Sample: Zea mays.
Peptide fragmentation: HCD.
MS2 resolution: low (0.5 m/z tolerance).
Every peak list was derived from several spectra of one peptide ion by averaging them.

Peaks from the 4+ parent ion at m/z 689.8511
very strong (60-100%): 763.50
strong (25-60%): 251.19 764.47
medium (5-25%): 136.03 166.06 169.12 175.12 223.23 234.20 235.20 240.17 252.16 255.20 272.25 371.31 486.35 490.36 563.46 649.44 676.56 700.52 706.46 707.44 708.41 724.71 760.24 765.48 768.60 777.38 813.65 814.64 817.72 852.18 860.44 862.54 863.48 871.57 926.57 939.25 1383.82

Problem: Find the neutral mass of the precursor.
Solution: It is 2755.375 Da, since (m/z − 1.00728) × 4 gives that value.

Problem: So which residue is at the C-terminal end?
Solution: R (arginine).

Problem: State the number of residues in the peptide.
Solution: The peptide is 26 residues long.

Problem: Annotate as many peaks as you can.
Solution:
mz,ion
175.12,y1+ +R
272.25,y2+ +P
371.31,y3+ +V
486.35,y4+ +D
649.44,y5+ +Y
706.46,y6+ +G
763.50,y7+ +G
862.54,y8+ +V
251.19,b2+ +LH
490.36,b5+ +PAA
700.52,b7+ +PL
813.65,b8+ +L
926.57,b9+ +L
724.71,b14++
760.24,b15++ +A
817.72,b16++ +D
255.20,y2-NH3+
234.20,b2-NH3+
939.25,b18-H2O++
223.23,a2+
136.03,Y immonium
707.44,y6+ isotope
764.47,y7+ isotope
814.64,b8+ isotope
863.48,y8+ isotope

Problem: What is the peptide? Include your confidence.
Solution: {"LHPAAPLLLPHESAADC[+57.0215]TVGGYDVPR": "almost certain"}